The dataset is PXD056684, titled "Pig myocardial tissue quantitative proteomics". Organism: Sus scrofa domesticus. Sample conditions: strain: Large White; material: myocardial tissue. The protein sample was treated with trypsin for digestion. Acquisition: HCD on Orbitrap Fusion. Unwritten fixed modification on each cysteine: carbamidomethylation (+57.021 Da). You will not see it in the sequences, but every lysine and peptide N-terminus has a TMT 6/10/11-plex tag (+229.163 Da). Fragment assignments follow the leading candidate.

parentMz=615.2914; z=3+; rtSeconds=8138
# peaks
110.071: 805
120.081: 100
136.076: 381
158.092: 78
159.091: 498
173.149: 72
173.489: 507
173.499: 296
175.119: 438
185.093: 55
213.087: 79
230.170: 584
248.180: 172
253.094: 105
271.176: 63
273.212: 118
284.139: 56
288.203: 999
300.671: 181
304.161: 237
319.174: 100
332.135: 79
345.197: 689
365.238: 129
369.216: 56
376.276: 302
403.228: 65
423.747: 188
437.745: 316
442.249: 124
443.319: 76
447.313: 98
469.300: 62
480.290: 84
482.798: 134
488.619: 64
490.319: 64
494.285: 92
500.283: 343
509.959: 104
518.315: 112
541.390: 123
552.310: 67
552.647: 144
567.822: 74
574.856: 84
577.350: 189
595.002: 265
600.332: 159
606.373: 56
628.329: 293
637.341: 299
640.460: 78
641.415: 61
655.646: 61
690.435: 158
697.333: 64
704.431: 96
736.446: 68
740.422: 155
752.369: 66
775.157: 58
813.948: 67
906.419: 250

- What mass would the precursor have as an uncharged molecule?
  1842.852 Da = 3 × (m/z − 1.00728).

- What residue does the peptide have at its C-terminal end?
  R, arginine.

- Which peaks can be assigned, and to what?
  y2 = 288.203, immonium H = 110.071, b1 = 345.197, whole tag = 230.170, immonium W = 159.091, y1 = 175.119, immonium Y = 136.076, y4 = 500.283, y5 = 637.341, b3 = 628.329, b5 = 906.419, a3 = 600.332, b2 = 442.249, internal-DH = 253.094, y5++ = 319.174, internal-PD = 213.087, y1-NH3 = 158.092, y6 = 752.369, y3 = 403.228, y2-NH3 = 271.176, internal-PW = 284.139, internal-PD-CO = 185.093

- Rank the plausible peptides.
  DPWYDWDHPDLR
Est. probability: 99%

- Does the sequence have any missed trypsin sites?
  Zero.